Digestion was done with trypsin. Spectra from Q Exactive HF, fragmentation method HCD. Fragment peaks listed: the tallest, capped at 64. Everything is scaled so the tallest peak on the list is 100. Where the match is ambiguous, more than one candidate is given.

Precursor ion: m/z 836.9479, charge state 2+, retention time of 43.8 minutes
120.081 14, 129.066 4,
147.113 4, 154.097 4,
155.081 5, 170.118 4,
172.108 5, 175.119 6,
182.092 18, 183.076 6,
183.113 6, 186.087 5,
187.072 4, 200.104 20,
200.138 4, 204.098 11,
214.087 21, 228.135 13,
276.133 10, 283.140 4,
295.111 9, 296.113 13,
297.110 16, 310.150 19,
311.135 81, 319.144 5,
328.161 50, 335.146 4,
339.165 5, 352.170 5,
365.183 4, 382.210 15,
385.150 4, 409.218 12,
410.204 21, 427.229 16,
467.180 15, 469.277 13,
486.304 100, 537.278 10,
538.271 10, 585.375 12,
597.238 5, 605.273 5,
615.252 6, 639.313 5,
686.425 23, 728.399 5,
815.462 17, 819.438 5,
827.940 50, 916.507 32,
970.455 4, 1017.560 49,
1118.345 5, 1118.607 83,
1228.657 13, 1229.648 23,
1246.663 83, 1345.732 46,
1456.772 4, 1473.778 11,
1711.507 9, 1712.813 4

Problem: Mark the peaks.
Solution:
* 175.119 = y1 +R
* 486.304 = y4 +PIT
* 585.375 = y5 +V
* 686.425 = y6 +T
* 815.462 = y7 +E
* 916.507 = y8 +T
* 1017.560 = y9 +T
* 1118.607 = y10 +T
* 1246.663 = y11 +Q
* 1345.732 = y12 +V
* 1473.778 = y13 +Q
* 200.104 = b2 +QA
* 328.161 = b3 +Q
* 427.229 = b4 +V
* 469.277 = y4-NH3
* 1228.657 = y11-H2O
* 1229.648 = y11-NH3
* 1456.772 = y13-NH3
* 728.399 = y13-H2O++
* 182.092 = b2-H2O
* 183.076 = b2-NH3
* 310.150 = b3-H2O
* 311.135 = b3-NH3
* 409.218 = b4-H2O
* 410.204 = b4-NH3
* 537.278 = b5-H2O
* 538.271 = b5-NH3
* 639.313 = b6-NH3
* 970.455 = b9-NH3
* 172.108 = a2
* 827.940 = precursor-H2O++
* 200.138 = QV-CO internal
* 228.135 = QV internal

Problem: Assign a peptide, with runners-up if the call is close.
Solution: QAQVQTTTETVPITR
Confidence in the match: 99%

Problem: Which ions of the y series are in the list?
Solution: y1, y4, y5, y6, y7, y8, y9, y10, y11, y12 and y13.

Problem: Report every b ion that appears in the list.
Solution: b2, b3 and b4.